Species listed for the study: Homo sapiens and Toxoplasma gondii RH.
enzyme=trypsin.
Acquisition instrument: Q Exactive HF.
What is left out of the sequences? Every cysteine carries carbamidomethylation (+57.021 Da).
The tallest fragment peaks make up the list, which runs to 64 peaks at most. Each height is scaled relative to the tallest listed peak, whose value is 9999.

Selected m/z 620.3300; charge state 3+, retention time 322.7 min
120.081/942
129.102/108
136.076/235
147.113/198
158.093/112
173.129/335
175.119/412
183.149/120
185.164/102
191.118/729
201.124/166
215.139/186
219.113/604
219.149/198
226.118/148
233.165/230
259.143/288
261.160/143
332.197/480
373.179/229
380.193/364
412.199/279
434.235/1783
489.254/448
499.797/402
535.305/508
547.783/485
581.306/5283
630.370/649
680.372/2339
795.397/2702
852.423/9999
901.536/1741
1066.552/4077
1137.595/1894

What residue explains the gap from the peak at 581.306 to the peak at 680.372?
The match is valine (V): gap 99.066, residue mass 99.068.

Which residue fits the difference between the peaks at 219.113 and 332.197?
The distance between the peaks is 113.084, which fits the residue mass of leucine or isoleucine (L/I), 113.084.

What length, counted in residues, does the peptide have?
The peptide has 18 residues.

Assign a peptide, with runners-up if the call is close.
{"AFLFGSVATLGDVFSATR": "high, 99%"}

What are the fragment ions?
{"imm(F)": 120.081, "y_1-NH3": 158.093, "y_1": 175.119, "a_2": 191.118, "int(TL)": 215.139, "b_2": 219.113, "int(FL-CO)": 233.165, "y_2-NH3": 259.143, "int(FL)": 261.160, "b_3": 332.197, "y_4": 434.235, "y_5": 581.306, "y_6": 680.372, "y_7": 795.397, "y_8": 852.423, "y_10": 1066.552, "y_11": 1137.595}

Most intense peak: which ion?
The ion y_8 accounts for m/z 852.423: the last 8 residues (GDVFSATR), charge 1+.